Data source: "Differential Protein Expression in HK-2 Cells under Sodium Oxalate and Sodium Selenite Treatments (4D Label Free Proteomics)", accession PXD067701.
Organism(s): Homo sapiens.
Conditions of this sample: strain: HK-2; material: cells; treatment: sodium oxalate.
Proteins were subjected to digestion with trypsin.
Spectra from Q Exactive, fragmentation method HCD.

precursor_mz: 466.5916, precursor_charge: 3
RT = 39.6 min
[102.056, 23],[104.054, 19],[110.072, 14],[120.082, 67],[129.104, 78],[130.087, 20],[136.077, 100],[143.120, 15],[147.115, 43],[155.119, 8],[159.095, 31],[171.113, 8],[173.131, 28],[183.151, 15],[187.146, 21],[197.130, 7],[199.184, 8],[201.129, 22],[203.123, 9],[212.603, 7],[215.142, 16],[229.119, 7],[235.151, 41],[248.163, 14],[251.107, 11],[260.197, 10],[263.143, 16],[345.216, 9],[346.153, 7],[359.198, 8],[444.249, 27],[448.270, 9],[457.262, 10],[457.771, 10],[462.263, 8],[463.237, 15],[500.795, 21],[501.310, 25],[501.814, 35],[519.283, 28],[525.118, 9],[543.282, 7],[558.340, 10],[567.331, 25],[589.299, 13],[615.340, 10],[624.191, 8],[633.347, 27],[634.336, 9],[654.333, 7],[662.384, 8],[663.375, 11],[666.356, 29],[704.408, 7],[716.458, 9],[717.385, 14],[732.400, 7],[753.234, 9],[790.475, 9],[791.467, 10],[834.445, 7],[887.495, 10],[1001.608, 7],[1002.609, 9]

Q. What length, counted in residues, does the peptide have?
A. It has 13 residues.

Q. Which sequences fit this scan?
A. HPEVIGVFGESVK (prob. 0.99)

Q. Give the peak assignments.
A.
102.056	imm(E)
110.072	imm(H)
120.082	imm(F)
129.104	y(1)-H2O
130.087	y(1)-NH3
147.115	y(1)
346.153	b(3)-H2O
444.249	y(4)-H2O
462.263	y(4)
463.237	b(4)
519.283	y(5)
615.340	b(6)-H2O
633.347	b(6)
666.356	y(6)
732.400	b(7)

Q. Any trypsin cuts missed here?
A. The peptide contains none.

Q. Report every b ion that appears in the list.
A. b4, b6 and b7.

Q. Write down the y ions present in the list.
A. y1, y4, y5 and y6.

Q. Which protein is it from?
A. Mitochondrial import inner membrane translocase subunit Tim21 (TIMM21, Q9BVV7), residues 152 to 164.